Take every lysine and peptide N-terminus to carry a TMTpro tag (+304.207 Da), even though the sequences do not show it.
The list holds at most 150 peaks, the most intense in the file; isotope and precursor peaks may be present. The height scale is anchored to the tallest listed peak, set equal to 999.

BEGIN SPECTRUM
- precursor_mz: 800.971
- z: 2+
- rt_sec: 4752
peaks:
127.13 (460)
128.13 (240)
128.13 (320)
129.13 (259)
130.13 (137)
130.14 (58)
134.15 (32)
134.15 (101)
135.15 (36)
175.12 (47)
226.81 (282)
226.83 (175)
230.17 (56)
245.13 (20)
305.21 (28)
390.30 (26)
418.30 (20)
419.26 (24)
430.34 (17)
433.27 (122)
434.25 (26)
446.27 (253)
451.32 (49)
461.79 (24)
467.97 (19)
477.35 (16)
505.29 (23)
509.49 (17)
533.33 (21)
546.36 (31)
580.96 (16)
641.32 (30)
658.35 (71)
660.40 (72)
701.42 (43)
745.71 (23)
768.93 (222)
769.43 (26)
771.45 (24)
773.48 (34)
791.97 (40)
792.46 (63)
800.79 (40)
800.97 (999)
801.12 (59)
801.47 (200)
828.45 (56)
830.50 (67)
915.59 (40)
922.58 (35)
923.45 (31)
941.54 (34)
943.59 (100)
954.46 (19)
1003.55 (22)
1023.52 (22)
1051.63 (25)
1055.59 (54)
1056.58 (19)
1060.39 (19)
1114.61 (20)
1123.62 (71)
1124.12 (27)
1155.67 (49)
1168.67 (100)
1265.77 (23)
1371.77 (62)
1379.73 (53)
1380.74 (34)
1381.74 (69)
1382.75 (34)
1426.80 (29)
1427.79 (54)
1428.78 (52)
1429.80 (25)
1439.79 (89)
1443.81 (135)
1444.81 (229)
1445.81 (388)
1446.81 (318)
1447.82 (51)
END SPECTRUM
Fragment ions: 175.12 [y1]; 446.27 [y4]; 658.35 [y6]; 828.45 [y8]; 941.54 [y9]; 1055.59 [y10]; 1168.67 [y11]; 433.27 [b1]; 546.36 [b2]; 660.40 [b3]; 773.48 [b4]; 830.50 [b5]; 943.59 [b6]; 1155.67 [b8]; 245.13 [y2-17]; 641.32 [y6-17]; 915.59 [a6]; 791.97 [precursor-18^2]; 792.46 [precursor-17^2]; 800.97 [precursor^2]; 305.21 [whole tag]; 127.13 [tag reporter]; 128.13 [tag reporter]; 128.13 [tag reporter]; 129.13 [tag reporter]; 130.13 [tag reporter]; 130.14 [tag reporter]; 134.15 [tag reporter]; 134.15 [tag reporter]; 135.15 [tag reporter]; 801.47 [precursor^2+i]
Candidate: QLNLGLPDLASR [almost certain]
Mods: only the fixed ones
Share of listed intensity explained: 56%
Bond coverage: 8 of 11
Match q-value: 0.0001
Residues the ladder does not order: P7-D8, L9-S11

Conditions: The proteins underwent trypsin digestion. Instrument | Orbitrap Fusion Lumos.